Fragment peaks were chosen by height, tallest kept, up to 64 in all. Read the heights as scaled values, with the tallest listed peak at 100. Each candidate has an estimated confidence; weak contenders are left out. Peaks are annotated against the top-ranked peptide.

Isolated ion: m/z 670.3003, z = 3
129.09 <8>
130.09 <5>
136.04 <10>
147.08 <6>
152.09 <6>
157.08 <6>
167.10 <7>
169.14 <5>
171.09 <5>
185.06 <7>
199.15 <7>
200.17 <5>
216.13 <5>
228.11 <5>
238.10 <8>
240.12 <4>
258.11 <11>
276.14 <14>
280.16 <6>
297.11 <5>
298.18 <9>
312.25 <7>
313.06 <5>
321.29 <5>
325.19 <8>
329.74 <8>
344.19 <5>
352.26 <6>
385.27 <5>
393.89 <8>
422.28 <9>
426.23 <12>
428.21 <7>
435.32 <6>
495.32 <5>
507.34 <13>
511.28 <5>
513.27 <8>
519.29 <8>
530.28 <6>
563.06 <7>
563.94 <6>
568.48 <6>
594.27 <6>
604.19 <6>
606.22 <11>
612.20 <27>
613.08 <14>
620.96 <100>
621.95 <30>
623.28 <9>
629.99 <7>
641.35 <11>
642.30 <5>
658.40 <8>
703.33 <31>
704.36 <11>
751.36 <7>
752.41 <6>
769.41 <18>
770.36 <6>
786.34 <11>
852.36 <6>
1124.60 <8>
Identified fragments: 147.08 y1+ +K | 276.14 y2+ +E | 519.29 y5+ +GAD | 606.22 y6+ +S | 703.33 y7+ +P | 352.26 y7++ | 620.96 y12++ | 199.15 b2+ +TP | 298.18 b3+ +V | 426.23 b4+ +Q | 513.27 b5+ +S | 641.35 b6+ +Q | 769.41 b7+ +Q | 129.09 y1-H2O+ | 258.11 y2-H2O+ | 786.34 y8-H3PO4+ | 280.16 b3-H2O+ | 495.32 b5-H2O+ | 623.28 b6-H2O+ | 751.36 b7-H2O+ | 171.09 a2+ | 612.20 y12-NH3++ or y12-H2O++ | 642.30 b6+ M+1 | 704.36 y7+ M+1 | 770.36 b7+ M+1
Call: TPVQSQQPSATT[+79.9663]PSGADEK
Confidence: very likely, 90%
Alternative assignments: TPVQSQQPS[+79.9663]ATTPSGADEK (long shot, 5%)
The fragments leave the site open.
PTMs: phosphorylation on T12
Matched intensity: 55%
Bonds covered: 11 of 18
From protein: 26S proteasome non-ATPase regulatory subunit 2 (Psmd2, Q8VDM4)
Organism: Mus musculus
Observed mass: 2007.879 Da

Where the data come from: This sample is of Mus musculus origin. The spectra were recorded on Orbitrap Fusion Lumos. Fragment tolerance: 0.5 m/z.